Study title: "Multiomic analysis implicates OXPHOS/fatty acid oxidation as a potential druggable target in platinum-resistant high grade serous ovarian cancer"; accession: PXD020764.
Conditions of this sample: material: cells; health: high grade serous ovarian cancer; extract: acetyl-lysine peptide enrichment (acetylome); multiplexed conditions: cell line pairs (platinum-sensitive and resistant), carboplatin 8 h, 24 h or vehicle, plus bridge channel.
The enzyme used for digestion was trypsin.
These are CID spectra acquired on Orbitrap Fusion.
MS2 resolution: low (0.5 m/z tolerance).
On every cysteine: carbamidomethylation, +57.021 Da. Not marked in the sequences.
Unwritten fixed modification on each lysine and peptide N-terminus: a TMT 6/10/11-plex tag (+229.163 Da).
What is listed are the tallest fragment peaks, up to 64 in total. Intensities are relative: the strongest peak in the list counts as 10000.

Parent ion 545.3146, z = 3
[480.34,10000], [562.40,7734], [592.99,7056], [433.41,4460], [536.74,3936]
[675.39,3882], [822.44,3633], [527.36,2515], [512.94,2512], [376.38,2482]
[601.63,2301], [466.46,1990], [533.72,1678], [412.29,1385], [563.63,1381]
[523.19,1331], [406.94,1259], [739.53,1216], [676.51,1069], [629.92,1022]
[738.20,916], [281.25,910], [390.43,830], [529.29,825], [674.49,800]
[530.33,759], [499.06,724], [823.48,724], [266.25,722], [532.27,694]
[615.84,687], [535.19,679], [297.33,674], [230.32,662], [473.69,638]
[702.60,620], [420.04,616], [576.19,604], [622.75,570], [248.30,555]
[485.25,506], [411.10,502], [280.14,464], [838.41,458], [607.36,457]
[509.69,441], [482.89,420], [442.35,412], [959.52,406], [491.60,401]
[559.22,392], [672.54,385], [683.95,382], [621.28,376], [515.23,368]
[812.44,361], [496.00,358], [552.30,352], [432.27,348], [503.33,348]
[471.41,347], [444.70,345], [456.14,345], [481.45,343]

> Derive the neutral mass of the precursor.
1632.922 Da, which is the difference m/z − 1.00728 multiplied by 3.

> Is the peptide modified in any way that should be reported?
Negative.

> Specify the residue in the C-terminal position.
The residue is lysine (K).

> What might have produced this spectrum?
MNTVFHIWK [near certain, 99%]

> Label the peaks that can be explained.
* 376.38 = y1
* 406.94 = y4^2
* 480.34 = y5^2 or b6^2
* 536.74 = b7^2
* 562.40 = y2
* 629.92 = b8^2
* 675.39 = b4 or y3
* 812.44 = y4
* 822.44 = b5
* 823.48 = b5+i

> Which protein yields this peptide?
Protein NipSnap homolog 3A (NIPSNAP3A, Q9UFN0), residues 81 to 89.

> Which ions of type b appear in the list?
b5, b7 and b8.

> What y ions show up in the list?
y1, y2 and y4.

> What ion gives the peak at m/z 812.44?
m/z: 812.44 | Ion: y4 | Description: the last 4 residues (HIWK), charge 1+